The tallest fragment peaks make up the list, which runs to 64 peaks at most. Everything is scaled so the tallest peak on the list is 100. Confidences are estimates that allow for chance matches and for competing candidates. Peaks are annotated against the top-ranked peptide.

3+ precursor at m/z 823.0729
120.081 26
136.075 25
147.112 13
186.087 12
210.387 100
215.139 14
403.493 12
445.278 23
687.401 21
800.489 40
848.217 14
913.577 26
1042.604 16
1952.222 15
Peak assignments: {"y1": 147.112, "y4": 445.278, "y6": 687.401, "y7": 800.489, "y8": 913.577, "y9": 1042.604, "int GQ": 186.087, "imm Y": 136.075}
Candidates:
  ESGQEVETYSDSIELIELGQIK | 90%
PTMs: none | Chemical formula: C106H171N25O42 | Error: -1.8 ppm | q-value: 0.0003 | From protein: DNA polymerase/3'-5' exonuclease PolX (polX, P94544) | Neutral mass: 2466.197 Da

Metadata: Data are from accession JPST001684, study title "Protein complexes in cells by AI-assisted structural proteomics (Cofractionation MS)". The sample originates from Bacillus subtilis subsp. subtilis str. 168. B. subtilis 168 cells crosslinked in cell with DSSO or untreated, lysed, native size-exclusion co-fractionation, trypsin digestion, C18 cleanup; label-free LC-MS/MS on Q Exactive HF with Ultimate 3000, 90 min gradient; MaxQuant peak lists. Sample details: strain: 168. Protease used: trypsin.